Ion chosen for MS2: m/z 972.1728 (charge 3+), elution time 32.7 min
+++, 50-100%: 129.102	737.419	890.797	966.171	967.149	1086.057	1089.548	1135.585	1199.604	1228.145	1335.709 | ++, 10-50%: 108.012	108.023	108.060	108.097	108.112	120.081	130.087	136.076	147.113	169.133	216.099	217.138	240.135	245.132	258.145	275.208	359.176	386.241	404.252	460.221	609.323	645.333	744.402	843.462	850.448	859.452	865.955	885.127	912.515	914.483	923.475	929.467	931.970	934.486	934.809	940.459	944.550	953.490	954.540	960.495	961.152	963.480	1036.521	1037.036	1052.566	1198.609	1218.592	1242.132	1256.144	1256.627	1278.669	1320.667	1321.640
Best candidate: LMNTGKVVEDEVYRLDLSDYGIEKK, probability 99%
Modified residues: none
Formula: C128H208N32O43S
Monoisotopic mass: 2913.4794 Da
Intensity explained: 69%
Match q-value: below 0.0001
Protein's organism: Methanococcus maripaludis
Residues the ladder does not order: L1-M2, G5-K6, E9-D10, E11-D16, L17-D19, Y20-G21
Peaks accounted for:
  129.102 y1-H2O
  130.087 y1-NH3
  136.076 immonium Y
  147.113 y1
  216.099 internal NT
  217.138 a2
  240.135 internal EK-H2O
  245.132 b2
  258.145 internal EK
  275.208 y2
  359.176 b3
  386.241 y3-H2O
  404.252 y3
  460.221 b4
  645.333 b6
  737.419 y6
  744.402 b7
  843.462 b8
  865.955 b15-NH3++
  890.797 y23+++
  914.483 y15++
  923.475 b16-NH3++
  931.970 b16++
  963.480 y16-NH3++
  966.171 parent-H2O+++
  1036.521 y17++
  1052.566 y9
  1086.057 y18++
  1089.548 b19++
  1135.585 y19++
  1199.604 b21++
  1228.145 y21++
  1256.144 b22++
  1278.669 y22++
  1320.667 b23++
  1335.709 y23++

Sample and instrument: Organisms in this study: Nitratidesulfovibrio vulgaris str. Hildenborough and Methanococcus maripaludis S2. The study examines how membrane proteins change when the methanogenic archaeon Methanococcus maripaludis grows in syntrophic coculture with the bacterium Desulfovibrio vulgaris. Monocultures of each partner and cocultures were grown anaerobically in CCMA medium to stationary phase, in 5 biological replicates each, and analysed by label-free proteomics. Sample conditions: treatment: monoculture; material: whole cells; medium: CCMA medium, anaerobic, 37 °C; time: stationary phase. The protease used was trypsin. Instrument = Orbitrap Exploris 480; fragmentation = HCD.